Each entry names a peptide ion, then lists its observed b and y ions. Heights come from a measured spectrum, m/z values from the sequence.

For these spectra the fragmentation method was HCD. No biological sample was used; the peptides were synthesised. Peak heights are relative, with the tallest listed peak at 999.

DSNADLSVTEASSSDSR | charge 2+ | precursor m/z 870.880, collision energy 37
175.119   360 y1, 203.066   130 b2, 262.151   999 y2
317.109   160 b3, 388.146   180 b4, 503.173   100 b5
551.242   120 y5, 638.274   170 y6, 709.311   270 y7
838.354   160 y8, 939.401   579 y9, 1038.470   250 y10
1125.502   589 y11, 1238.586   150 y12, 1353.613   190 y13

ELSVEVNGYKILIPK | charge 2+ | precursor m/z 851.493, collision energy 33
147.113   110 y1, 243.134   140 b2, 244.166   999 y2
330.166   100 b3, 357.250   70 y3, 429.234   30 b4
470.334   40 y4, 523.324   20 y9++, 558.277   50 b5
572.858   10 y10++, 583.418   30 y5, 616.830   10 b11++
637.379   30 y11++, 657.345   20 b6, 686.914   20 y12++
711.513   20 y6, 730.430   40 y13++, 771.388   20 b7
828.410   20 b8, 874.576   10 y7, 931.598   40 y8
1045.641   110 y9, 1144.709   80 y10, 1232.652   70 b11
1273.751   90 y11, 1345.736   70 b12, 1372.820   10 y12
1458.820   60 b13, 1459.852   80 y13

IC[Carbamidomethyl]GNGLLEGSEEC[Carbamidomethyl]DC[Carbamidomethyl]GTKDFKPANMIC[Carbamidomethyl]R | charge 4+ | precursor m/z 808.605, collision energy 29
175.119   321 y1, 274.122   250 b2, 331.143   71 b3
431.207   250 y7++, 448.234   54 y3, 495.255   54 y8++
502.208   107 b5, 568.789   161 y9++, 579.274   54 y4
615.292   125 b6, 658.288   89 y16+++, 690.350   54 y11++
693.317   125 y5, 701.302   71 y17+++, 764.354   143 y6
769.384   143 y13++, 773.327   125 y19+++, 792.334   285 y20+++
835.349   232 y21+++, 849.400   232 y14++, 861.407   999 y7
873.043   214 y22+++, 906.913   89 y15++, 910.738   71 y23+++
929.745   54 y24+++, 986.928   232 y16++, 989.502   143 y8
1001.472   161 b10, 1051.450   214 y17++, 1115.971   89 y18++
1136.570   178 y9, 1159.487   89 y19++, 1187.998   464 y20++
1251.597   71 y10, 1252.519   232 y21++, 1309.061   161 y22++

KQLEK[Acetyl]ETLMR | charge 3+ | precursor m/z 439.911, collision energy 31
175.119   320 y1, 210.125   20 y3++, 257.161   80 b2
260.649   20 y4++, 306.159   539 y2, 335.200   50 b5++
370.245   140 b3, 410.223   40 y6++, 419.243   589 y3
450.245   20 b7++, 499.287   190 b4, 520.291   999 y4
649.334   500 y5, 669.393   170 b5, 798.436   60 b6
819.439   50 y6, 899.483   20 b7

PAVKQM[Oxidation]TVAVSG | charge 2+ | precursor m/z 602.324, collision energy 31
163.071   539 y2, 169.097   240 b2, 262.140   200 y3
268.166   140 b3, 333.177   50 y4, 386.705   120 b7++
436.239   340 b8++, 471.758   999 b9++, 521.292   340 b10++
524.319   50 b5, 533.293   20 y6, 564.808   130 b11++
671.354   60 b6, 772.402   60 b7, 871.471   200 b8
936.482   30 y9, 942.508   460 b9, 1035.550   50 y10
1041.576   170 b10

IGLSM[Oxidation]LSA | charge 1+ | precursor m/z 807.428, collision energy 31
171.113   113 b2, 284.197   216 b3, 290.171   144 y3
371.229   237 b4, 437.206   216 y4, 518.264   999 b5
524.238   124 y5, 631.348   299 b6, 718.380   144 b7

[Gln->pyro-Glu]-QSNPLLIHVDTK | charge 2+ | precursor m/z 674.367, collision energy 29
147.113   120 y1, 199.071   20 b2, 248.160   999 y2
313.114   350 b3, 363.187   220 y3, 410.167   589 b4
413.245   20 y7++, 462.256   230 y4, 469.787   30 y8++
518.313   669 y9++, 523.251   869 b5, 575.335   60 y10++
599.315   909 y5, 636.335   350 b6, 712.399   789 y6
749.419   70 b7, 825.483   629 y7, 886.478   100 b8
938.567   130 y8, 985.547   60 b9, 1035.620   150 y9
1100.573   340 b10, 1201.621   30 b11

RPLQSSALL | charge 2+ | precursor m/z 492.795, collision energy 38
132.102   300 y1, 245.186   150 y2, 248.156   90 b4++
254.161   80 b2, 367.245   80 b3, 370.706   10 b7++
495.304   70 b4, 582.336   50 b5, 669.368   300 b6
740.405   999 b7, 853.489   210 b8

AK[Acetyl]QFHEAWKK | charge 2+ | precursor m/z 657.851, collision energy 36
147.113   549 y1, 242.150   999 b2, 275.208   330 y2
370.208   320 b3, 461.287   170 y3, 517.277   110 b4
532.324   240 y4, 622.333   110 y9++, 654.336   240 b5
661.367   200 y5, 783.378   509 b6, 798.426   300 y6
854.416   539 b7, 945.494   340 y7, 1040.495   210 b8
1073.553   260 y8

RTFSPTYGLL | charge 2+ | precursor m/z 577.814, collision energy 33
132.102   100 y1, 245.186   60 y2, 302.207   10 y3
345.682   20 b6++, 405.224   20 b3, 455.725   70 b8++
465.271   20 y4, 492.257   80 b4, 690.357   250 b6
853.420   100 b7, 910.442   999 b8, 1023.526   140 b9

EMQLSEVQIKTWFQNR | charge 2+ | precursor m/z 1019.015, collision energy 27
175.119   250 y1, 389.149   500 b3, 564.289   375 y4
718.308   250 b6, 750.368   375 y5, 768.402   375 y12++
817.376   250 b7, 824.944   250 y13++, 851.416   999 y6
888.973   375 y14++, 945.435   250 b8, 954.493   375 y15++
979.511   874 y7, 1058.519   250 b9, 1092.595   500 y8
1220.653   749 y9, 1287.661   125 b11, 1319.722   500 y10
1448.765   375 y11, 1535.797   624 y12, 1648.881   125 y13